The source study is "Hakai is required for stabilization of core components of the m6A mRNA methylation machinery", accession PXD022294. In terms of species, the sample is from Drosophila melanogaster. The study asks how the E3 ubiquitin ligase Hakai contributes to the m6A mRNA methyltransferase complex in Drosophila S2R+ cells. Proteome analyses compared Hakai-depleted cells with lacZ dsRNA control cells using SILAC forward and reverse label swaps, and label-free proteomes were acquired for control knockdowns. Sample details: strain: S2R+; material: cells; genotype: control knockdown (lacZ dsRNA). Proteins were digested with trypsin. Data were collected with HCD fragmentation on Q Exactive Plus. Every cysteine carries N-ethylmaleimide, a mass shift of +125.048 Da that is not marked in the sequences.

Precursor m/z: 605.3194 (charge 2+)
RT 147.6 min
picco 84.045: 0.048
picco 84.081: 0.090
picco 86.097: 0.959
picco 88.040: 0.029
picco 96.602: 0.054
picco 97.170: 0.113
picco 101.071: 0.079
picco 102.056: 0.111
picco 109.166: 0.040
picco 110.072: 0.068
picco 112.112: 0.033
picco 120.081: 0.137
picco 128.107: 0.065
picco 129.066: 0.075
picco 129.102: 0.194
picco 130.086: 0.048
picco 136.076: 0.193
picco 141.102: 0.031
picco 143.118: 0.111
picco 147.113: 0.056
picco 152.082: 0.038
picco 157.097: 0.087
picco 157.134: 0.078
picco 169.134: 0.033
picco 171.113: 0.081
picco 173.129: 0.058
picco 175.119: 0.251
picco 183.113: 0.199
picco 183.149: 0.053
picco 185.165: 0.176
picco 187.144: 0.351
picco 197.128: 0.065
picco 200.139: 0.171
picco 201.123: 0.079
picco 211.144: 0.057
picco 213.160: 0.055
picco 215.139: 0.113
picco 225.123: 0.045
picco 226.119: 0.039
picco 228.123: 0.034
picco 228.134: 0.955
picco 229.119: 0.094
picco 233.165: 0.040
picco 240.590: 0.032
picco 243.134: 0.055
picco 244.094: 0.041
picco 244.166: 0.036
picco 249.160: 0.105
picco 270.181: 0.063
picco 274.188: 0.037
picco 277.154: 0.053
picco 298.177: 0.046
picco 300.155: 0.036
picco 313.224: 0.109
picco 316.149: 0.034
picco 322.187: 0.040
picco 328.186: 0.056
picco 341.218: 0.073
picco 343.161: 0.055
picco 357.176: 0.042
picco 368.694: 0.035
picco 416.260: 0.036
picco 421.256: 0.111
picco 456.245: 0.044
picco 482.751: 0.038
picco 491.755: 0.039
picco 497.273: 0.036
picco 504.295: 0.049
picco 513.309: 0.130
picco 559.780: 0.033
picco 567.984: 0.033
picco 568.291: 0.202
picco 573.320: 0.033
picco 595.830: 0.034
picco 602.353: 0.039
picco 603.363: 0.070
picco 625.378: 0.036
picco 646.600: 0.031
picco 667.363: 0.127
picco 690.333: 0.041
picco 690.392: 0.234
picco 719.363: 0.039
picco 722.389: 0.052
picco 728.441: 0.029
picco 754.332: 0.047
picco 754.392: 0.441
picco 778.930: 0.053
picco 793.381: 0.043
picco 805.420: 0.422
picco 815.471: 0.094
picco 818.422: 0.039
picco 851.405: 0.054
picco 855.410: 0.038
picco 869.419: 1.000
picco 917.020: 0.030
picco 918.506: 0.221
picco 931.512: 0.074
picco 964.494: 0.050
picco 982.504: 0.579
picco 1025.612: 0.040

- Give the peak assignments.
  86.097 = imm. L/I, 88.040 = imm. D, 101.071 = a2, 120.081 = imm. F, 129.066 = b2, 129.102 = internal GV-28, 157.097 = internal GV, 175.119 = y1, 185.165 = internal VL-28, 200.139 = a3, 201.123 = internal LD-28, 213.160 = internal VL, 228.134 = b3, 229.119 = internal LD, 270.181 = internal GVL, 274.188 = y2, 313.224 = a4, 316.149 = internal LDS, 328.186 = internal VLD, 341.218 = b4, 368.694 = y6-18^2, 421.256 = y3, 456.245 = b5, 482.751 = y8-18^2, 491.755 = y8^2, 504.295 = y4-64, 568.291 = y4, 573.320 = parent-64^2, 603.363 = y5-64, 667.363 = y5, 690.392 = y6-64, 754.392 = y6, 805.420 = y7-64, 851.405 = y7-18, 869.419 = y7, 918.506 = y8-64, 964.494 = y8-18, 982.504 = y8

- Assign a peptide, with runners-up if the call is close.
  AGVLDSVM(ox)FVR (near certain)

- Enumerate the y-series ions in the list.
  y1, y2, y3, y4, y5, y6, y7 and y8.

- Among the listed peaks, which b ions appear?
  b2, b3, b4 and b5.